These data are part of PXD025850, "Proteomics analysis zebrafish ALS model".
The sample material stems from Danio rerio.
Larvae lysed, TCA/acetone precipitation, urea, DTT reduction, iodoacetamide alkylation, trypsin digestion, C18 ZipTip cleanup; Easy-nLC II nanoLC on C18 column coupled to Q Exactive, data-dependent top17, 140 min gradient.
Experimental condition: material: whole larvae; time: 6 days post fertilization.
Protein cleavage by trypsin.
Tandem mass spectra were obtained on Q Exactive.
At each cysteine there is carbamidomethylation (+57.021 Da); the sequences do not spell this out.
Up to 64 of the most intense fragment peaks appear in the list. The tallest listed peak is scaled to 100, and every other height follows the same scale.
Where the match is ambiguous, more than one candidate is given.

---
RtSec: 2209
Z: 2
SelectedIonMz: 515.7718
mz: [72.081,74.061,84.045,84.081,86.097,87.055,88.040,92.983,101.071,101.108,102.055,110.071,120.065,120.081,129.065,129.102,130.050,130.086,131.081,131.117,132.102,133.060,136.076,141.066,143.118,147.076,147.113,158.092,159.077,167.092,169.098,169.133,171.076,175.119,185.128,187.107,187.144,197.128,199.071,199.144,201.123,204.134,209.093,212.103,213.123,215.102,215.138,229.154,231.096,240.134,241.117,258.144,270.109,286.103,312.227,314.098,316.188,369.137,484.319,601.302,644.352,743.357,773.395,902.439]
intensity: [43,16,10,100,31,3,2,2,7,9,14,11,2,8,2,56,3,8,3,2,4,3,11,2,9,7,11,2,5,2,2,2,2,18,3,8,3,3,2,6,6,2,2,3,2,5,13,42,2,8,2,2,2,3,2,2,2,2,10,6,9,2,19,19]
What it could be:
  KEECPVIR	almost certain
Calculated monoisotopic mass: 1029.5277 Da
Precursor error: +1.3 ppm
Share of listed intensity explained: 49%
Cleavages seen: 5 of 7
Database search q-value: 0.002
Species: Danio rerio
Measured neutral mass: 1029.529 Da
Order not fixed by the main ion series: P5-I7
Labelled peaks:
72.08,imm V
84.05,imm E-18
84.08,imm K-17
86.10,imm L/I
101.11,a1
102.06,imm E
158.09,y1-17
175.12,y1
240.13,b2-18
241.12,b2-17
258.14,b2
484.32,y4
644.35,y5
773.40,y6
902.44,y7